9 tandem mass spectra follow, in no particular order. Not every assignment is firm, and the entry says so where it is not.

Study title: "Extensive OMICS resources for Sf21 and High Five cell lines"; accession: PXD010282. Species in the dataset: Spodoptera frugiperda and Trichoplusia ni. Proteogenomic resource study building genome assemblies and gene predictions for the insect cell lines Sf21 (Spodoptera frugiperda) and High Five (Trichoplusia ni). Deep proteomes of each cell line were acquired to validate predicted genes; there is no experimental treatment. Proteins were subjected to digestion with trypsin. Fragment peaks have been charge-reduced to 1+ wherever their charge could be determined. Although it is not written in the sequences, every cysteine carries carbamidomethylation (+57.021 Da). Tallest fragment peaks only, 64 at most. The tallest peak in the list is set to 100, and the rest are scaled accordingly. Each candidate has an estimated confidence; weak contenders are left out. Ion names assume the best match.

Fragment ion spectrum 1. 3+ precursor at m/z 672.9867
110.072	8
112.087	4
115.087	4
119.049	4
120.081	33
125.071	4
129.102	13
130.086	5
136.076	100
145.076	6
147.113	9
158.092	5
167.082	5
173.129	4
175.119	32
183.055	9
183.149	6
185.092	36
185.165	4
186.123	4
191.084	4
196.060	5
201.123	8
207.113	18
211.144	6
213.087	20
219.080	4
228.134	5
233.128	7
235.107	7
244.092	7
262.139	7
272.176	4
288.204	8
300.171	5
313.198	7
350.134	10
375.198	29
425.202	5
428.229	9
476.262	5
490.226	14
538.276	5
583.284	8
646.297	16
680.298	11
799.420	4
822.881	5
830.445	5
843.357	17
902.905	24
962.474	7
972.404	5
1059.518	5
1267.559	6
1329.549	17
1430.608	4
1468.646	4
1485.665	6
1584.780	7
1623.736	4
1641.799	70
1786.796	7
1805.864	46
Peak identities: Imm-R-17 = 112.087, Imm-F = 120.081, Imm-Y = 136.076, y(1)-17 = 158.092, y(1) = 175.119, int PL-28 = 183.149, a(2) = 185.092, int PL = 211.144, b(2) = 213.087, int GVR = 313.198, y(3) = 375.198, int YGVR = 476.262, y(4) = 490.226, y(5) = 680.298, y(6) = 843.357, y(7) = 972.404, y(12) = 1584.780, y(13) = 1641.799
Leading candidate: DPYGVRPLFEYW[Trp->Kynurenin]DAER (very likely)

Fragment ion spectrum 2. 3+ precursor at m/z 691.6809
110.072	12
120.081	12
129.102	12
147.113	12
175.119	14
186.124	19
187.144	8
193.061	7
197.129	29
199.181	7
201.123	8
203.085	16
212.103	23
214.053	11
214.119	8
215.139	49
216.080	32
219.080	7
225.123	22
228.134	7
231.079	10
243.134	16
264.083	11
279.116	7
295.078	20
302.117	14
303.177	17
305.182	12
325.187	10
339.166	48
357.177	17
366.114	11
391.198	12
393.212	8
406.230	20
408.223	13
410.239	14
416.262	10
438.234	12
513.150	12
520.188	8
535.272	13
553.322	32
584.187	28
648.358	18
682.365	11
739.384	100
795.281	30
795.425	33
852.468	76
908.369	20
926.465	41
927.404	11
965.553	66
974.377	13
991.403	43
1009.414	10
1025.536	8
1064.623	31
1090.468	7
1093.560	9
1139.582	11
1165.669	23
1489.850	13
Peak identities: Imm-H = 110.072, y(1) = 175.119, int LT-28 = 187.144, int LT-18 = 197.129, int TV = 201.123, int MA = 203.085, int PN = 212.103, int LT = 215.139, int AM[Oxidation] = 219.080, int NL = 228.134, b(2) = 295.078, y(3) = 303.177, int PNL = 325.187, b(3) = 366.114, y(4) = 416.262, b(4) = 513.150, b(5)-64 = 520.188, y(5) = 553.322, b(5) = 584.187, y(6) = 682.365, y(7) = 739.384, b(7) = 795.281, y(8) = 852.468, b(8) = 908.369, y(9) = 965.553, b(9)-18 = 991.403, b(9) = 1009.414, y(10) = 1064.623, b(10)-18 = 1090.468, y(11) = 1165.669, y(14) = 1489.850
Leading candidate: M[Dioxidation]MAM[Oxidation]APNLTVLIGEHIGAR (toss-up); MM[Dioxidation]AM[Oxidation]APNLTVLIGEHIGAR (long shot)
The doubt is over which residue is modified.

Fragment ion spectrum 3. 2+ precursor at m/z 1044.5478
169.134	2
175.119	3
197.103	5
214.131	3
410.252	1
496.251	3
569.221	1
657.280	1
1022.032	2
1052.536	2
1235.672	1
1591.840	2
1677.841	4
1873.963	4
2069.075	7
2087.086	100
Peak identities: y(1) = 175.119, b(2)-17 = 197.103, b(2) = 214.131, b(4) = 410.252, y(4) = 496.251, y(9) = 1052.536, b(13) = 1235.672, b(16) = 1591.840, y(16) = 1677.841, y(18) = 1873.963, parent = 2087.086
Leading candidate: GRPVPAGGTLETVLNEYASR via the M+1 peak (very likely)

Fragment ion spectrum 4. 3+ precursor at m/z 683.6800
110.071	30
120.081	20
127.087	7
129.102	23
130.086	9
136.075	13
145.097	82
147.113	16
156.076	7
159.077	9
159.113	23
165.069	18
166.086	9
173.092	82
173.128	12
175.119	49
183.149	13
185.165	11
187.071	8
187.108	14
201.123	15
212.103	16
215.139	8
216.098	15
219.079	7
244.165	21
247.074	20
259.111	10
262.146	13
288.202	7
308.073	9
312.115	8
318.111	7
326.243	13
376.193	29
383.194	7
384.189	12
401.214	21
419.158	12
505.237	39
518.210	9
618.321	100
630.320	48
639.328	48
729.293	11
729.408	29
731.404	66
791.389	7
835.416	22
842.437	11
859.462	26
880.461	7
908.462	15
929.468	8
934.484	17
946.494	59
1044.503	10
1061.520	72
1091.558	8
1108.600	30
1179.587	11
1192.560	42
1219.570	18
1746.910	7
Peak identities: y(1)-18 = 129.102, y(1)-17 = 130.086, y(1) = 147.113, y(3)^2 = 187.108, y(2) = 244.165, b(2) = 308.073, b(4) = 518.210, y(10) = 1108.600
Leading candidate: M[Oxidation]CPLPN[Deamidated]PIPTNKPTPEPK via the M+1 peak (toss-up); M[Oxidation]CPLPNPIPTN[Deamidated]KPTPEPK via the M+1 peak (long shot)

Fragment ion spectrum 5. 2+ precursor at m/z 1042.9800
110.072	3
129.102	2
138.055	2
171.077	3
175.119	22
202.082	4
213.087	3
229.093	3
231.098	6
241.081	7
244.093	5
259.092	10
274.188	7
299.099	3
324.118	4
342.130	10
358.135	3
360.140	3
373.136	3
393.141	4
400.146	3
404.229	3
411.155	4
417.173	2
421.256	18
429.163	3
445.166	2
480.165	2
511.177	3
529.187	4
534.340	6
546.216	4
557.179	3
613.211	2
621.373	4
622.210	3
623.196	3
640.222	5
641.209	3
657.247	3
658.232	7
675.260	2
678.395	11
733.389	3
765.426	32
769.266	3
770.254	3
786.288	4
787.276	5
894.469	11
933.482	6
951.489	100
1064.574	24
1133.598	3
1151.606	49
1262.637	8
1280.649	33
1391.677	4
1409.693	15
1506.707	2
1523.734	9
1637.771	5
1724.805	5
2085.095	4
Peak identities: y(1) = 175.119, int SN = 202.082, int NN = 229.093, a(2) = 231.098, b(2)-18 = 241.081, int NE = 244.093, b(2) = 259.092, y(2) = 274.188, b(3)-18 = 342.130, int NNE = 358.135, b(3) = 360.140, int NEE = 373.136, y(3)-17 = 404.229, int TSNN = 417.173, y(3) = 421.256, b(4)-18 = 429.163, int SNNE = 445.166, y(4) = 534.340, y(5) = 621.373, b(6)-18 = 657.247, b(6)-17 = 658.232, b(6) = 675.260, y(6) = 678.395, y(7) = 765.426, b(7)-18 = 786.288, b(7)-17 = 787.276, y(8) = 894.469, y(9)-18 = 933.482, y(9) = 951.489, y(10) = 1064.574, y(11)-18 = 1133.598, y(11) = 1151.606, y(12)-18 = 1262.637, y(12) = 1280.649, y(13)-18 = 1391.677, y(13) = 1409.693, y(14)-17 = 1506.707, y(14) = 1523.734, y(15) = 1637.771, y(16) = 1724.805
Leading candidate: EETSNNEESIGESGSIFVR via the M+1 peak (near certain)

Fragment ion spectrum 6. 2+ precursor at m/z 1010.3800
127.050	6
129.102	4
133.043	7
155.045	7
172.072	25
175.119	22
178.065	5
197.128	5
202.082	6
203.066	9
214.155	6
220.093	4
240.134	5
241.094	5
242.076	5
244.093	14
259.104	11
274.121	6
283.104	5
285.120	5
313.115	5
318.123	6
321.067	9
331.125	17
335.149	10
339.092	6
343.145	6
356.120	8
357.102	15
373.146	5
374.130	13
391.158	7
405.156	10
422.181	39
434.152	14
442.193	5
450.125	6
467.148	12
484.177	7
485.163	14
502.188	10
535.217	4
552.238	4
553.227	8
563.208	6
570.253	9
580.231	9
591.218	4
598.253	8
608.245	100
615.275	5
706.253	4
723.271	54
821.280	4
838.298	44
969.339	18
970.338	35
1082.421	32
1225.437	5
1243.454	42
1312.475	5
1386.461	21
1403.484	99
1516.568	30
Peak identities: Imm-C(cam) = 133.043, b(2)-17 = 155.045, b(2) = 172.072, y(1) = 175.119, int NS = 202.082, int SD = 203.066, b(3)-18 = 241.094, b(3)-17 = 242.076, int DQ = 244.093, b(3) = 259.104, int IC = 274.121, int SDQ-18 = 313.115, y(2)-17 = 318.123, int CC = 321.067, int SDQ = 331.125, y(2) = 335.149, b(4)-18 = 356.120, b(4)-17 = 357.102, b(4) = 374.130, y(3)-17 = 405.156, y(3) = 422.181, int ICC = 434.152, b(5)-18 = 484.177, b(5)-17 = 485.163, b(5) = 502.188, y(5)-17 = 591.218, y(5) = 608.245, b(6) = 615.275, y(6) = 723.271, y(7)-17 = 821.280, y(7) = 838.298, y(8) = 969.339, y(8) iso1 = 970.338, y(9) = 1082.421, y(10)-17 = 1225.437
Leading candidate: GNSDQICCLMDDGESCR via the M+3 peak (near certain)

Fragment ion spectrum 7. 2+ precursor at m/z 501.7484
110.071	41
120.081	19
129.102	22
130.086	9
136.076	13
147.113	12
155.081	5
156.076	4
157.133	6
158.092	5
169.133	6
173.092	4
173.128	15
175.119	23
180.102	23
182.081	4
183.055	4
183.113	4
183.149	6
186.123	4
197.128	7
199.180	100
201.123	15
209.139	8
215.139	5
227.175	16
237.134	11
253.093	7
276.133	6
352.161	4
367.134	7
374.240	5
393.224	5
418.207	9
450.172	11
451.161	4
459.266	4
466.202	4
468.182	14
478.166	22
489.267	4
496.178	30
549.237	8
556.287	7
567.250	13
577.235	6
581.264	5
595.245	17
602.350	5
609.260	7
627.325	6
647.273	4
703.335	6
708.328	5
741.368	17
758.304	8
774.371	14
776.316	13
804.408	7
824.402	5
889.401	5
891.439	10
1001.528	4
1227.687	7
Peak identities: Imm-F = 120.081, Imm-Y = 136.076, y(1)-17 = 158.092, y(1) = 175.119, b(2)-64 = 197.128, y(3) = 393.224, y(4) = 556.287, y(5) = 627.325, y(6) = 741.368, y(7)-64 = 824.402
Leading candidate: LM[Oxidation]NAYFAR via the M+1 peak (very likely)

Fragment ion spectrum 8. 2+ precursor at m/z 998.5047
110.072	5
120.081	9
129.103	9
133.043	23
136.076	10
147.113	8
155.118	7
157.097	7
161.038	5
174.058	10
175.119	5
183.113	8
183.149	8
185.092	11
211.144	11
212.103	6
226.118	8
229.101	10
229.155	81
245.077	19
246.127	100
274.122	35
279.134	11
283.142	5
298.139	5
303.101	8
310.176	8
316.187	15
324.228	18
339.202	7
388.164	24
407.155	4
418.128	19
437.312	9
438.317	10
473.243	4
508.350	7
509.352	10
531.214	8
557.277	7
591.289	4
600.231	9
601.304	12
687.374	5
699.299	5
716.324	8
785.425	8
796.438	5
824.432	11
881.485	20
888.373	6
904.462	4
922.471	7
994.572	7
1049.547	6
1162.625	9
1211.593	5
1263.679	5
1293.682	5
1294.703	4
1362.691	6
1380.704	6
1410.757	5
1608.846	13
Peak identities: Imm-H = 110.072, Imm-F = 120.081, a(1) = 133.043, int SP-28 = 157.097, int SP = 185.092, y(2)-18 = 211.144, int NP = 212.103, int PQ = 226.118, y(2) = 229.155, a(2) = 246.127, b(2) = 274.122, y(3) = 316.187, int PQI = 339.202, b(3) = 388.164, int PQIMS = 557.277, int PTFILD = 687.374, y(7) = 785.425, y(8)-18 = 904.462, y(8) = 922.471, b(10) = 1211.593, y(11) = 1263.679, y(12) = 1410.757, y(14) = 1608.846
Leading candidate: CINPTFILDHPQIMSPL (near certain)
Specificity: one end was not made by the enzyme

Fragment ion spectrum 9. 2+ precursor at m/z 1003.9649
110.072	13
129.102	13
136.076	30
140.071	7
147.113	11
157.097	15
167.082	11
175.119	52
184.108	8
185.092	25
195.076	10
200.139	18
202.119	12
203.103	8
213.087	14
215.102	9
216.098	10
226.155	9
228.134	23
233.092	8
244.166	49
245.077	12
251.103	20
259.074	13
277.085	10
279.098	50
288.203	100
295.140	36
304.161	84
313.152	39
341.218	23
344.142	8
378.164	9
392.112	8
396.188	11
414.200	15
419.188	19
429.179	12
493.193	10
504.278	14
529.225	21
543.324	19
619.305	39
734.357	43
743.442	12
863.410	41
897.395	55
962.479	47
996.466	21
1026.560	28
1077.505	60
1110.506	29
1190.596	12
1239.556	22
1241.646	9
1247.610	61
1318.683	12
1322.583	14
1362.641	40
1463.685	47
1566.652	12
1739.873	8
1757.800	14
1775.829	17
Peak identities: y(1) = 175.119, a(2) = 203.103, b(2)-18 = 213.087, y(2) = 288.203, int PSQ-18 = 295.140, int PSQ = 313.152, int TPSQ = 414.200, y(4) = 504.278, int PSQTD = 529.225, y(7) = 863.410, y(8) = 962.479, y(9) = 1077.505, y(10) = 1190.596, y(11) = 1247.610, y(12) = 1362.641, y(13) = 1463.685, y(16) = 1775.829
Leading candidate: ETPSQTDGLDVETETDLR via the M+1 peak (near certain)